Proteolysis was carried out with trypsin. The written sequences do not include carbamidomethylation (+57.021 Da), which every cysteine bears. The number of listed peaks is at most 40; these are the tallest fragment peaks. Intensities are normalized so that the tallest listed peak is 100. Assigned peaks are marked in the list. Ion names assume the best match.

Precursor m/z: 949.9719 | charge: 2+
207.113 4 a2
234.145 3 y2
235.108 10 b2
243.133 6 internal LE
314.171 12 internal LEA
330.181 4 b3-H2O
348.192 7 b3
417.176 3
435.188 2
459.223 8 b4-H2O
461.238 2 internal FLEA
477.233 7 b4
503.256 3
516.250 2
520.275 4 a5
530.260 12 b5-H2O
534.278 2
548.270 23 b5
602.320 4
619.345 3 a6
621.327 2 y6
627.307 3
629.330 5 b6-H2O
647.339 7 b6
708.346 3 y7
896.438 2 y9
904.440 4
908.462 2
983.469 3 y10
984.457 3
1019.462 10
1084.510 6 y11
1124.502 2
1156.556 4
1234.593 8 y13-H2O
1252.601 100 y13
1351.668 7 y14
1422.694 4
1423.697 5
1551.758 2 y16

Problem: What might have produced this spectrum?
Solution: SFLEAVPATSSTSSGKDSK (0.99)

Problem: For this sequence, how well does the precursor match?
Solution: The m/z calculates to 949.9707, so the error is +1.2 ppm.

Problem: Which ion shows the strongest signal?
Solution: Ion y13 is the peak at m/z 1252.601: the last 13 residues (PATSSTSSGKDSK), charge 1+.

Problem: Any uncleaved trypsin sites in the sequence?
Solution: The count is 1, after K16.